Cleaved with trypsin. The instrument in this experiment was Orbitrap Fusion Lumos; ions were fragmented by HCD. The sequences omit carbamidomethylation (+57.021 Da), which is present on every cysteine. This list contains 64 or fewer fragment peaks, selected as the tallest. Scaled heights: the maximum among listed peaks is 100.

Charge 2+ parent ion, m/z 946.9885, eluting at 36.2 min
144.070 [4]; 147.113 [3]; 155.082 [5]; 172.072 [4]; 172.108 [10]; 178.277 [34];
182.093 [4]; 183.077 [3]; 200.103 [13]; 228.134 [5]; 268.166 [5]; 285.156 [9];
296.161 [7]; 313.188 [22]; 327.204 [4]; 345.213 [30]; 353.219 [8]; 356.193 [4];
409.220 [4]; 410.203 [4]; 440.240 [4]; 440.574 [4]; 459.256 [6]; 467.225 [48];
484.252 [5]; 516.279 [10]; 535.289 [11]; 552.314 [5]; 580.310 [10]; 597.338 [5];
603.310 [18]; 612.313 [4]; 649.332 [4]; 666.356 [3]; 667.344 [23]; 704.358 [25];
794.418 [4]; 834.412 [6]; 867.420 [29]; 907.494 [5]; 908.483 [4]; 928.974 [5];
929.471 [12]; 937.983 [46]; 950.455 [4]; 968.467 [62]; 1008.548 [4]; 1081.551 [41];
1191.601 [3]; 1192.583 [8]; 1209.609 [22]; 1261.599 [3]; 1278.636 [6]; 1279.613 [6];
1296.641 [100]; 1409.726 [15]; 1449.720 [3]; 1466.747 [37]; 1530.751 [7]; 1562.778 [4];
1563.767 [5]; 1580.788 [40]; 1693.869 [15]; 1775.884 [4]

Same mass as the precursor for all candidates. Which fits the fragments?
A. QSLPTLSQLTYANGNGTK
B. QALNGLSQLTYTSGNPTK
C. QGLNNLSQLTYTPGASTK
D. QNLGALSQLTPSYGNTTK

Answer: B, QALNGLSQLTYTSGNPTK. Matched b and y fragment ions: 1 for A, 19 for B, 1 for C and 10 for D.

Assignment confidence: 99%
Assigned peaks:
mz,ion
147.113,y1
172.072,int NG
172.108,a2
182.093,b2-18
183.077,b2-17
200.103,b2
228.134,int LN
285.156,int LNG
296.161,b3-17
313.188,b3
327.204,y3-18
345.213,y3
356.193,int ALNG
409.220,b4-18
410.203,b4-17
459.256,y4
467.225,b5-17
484.252,b5
516.279,y5
580.310,b6-17
597.338,b6
603.310,y6
666.356,b7-18
667.344,b7-17
704.358,y7
794.418,b8-18
867.420,y8
907.494,b9-18
908.483,b9-17
937.983,prec-18^2
950.455,y9-18
968.467,y9
1008.548,b10-18
1081.551,y10
1191.601,y11-18
1192.583,y11-17
1209.609,y11
1278.636,y12-18
1279.613,y12-17
1296.641,y12
1409.726,y13
1449.720,y14-17
1466.747,y14
1530.751,b15-18
1562.778,y15-18
1563.767,y15-17
1580.788,y15
1693.869,y16